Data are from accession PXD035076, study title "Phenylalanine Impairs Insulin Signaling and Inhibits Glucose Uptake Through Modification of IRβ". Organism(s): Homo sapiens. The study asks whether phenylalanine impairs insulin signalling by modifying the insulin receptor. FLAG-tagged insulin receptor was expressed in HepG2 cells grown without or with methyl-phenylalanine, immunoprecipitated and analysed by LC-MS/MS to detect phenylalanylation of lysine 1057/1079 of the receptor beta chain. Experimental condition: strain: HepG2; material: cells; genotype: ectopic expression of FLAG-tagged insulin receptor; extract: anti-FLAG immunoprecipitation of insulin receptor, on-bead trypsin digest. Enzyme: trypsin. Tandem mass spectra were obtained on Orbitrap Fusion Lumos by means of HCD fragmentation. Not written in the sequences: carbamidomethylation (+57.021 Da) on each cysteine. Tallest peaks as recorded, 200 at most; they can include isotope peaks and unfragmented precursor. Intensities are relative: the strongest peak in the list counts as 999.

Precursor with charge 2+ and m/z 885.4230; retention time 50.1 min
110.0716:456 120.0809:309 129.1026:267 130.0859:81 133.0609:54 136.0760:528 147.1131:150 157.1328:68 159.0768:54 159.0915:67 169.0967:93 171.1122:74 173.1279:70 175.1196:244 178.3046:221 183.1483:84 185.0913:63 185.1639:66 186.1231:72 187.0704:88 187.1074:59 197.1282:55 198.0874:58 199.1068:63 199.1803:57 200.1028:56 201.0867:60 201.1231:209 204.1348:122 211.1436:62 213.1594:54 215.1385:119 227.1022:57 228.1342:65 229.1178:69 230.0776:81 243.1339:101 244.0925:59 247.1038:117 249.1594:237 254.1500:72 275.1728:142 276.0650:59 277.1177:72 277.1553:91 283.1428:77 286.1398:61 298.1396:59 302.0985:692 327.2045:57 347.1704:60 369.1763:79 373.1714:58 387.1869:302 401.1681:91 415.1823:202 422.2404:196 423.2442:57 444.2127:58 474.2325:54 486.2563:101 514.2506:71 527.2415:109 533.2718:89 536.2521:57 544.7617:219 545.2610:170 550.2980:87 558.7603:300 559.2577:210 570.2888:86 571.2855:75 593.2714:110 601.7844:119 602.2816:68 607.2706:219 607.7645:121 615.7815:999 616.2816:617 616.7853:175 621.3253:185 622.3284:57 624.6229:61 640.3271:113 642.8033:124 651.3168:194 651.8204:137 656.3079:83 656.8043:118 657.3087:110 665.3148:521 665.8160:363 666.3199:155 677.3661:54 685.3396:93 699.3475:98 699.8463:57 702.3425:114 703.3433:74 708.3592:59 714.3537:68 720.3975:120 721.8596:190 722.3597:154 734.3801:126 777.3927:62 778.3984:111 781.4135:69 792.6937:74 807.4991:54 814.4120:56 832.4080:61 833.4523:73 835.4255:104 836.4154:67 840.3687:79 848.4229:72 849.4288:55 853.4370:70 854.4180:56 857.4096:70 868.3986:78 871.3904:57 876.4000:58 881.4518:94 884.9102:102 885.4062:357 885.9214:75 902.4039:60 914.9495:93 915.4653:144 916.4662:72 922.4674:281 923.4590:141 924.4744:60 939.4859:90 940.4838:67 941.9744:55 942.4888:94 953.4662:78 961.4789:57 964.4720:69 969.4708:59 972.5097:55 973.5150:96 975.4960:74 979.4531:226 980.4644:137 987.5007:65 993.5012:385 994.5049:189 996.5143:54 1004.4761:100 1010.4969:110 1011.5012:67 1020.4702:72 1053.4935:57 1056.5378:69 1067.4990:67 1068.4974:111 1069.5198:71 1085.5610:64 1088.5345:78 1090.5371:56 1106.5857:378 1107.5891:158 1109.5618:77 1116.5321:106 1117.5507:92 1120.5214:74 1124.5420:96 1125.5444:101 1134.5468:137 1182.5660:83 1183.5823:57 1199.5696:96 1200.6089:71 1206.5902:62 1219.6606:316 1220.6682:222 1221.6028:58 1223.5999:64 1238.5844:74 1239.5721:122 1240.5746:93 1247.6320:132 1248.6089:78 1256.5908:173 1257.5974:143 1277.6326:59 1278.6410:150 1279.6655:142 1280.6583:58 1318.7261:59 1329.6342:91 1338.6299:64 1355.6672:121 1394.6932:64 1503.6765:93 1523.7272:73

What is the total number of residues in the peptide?
Peptide length = 16 residues.

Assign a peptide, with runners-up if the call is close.
ADDIVGPVTHEIFENN, confident

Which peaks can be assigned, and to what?
302.0985 (b3), 110.0716 (Imm-H), 120.0809 (Imm-F), 387.1869 (a4), 415.1823 (b4), 1256.5908 (y11), 1257.5974 (y11 isotope), 1134.5468 (b11), 1247.6320 (b12), 1239.5721 (y11-NH3), 1355.6672 (y12), 247.1038 (y2), 1116.5321 (b11-H2O), 486.2563 (a5), 1199.5696 (y10), 1240.5746 (y11-NH3 isotope), 187.0704 (b2), 230.0776 (y2-NH3), 1238.5844 (y11-H2O), 1523.7272 (b14), 254.1500 (VGP internal), 514.2506 (b5), 987.5007 (b10-H2O), 1338.6299 (y12-NH3), 1394.6932 (b13), 902.4039 (y7), 159.0768 (a2), 677.3661 (PVTHEI internal), 133.0609 (y1)

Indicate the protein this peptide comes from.
Insulin receptor (INSR, P06213), residues 850 to 865.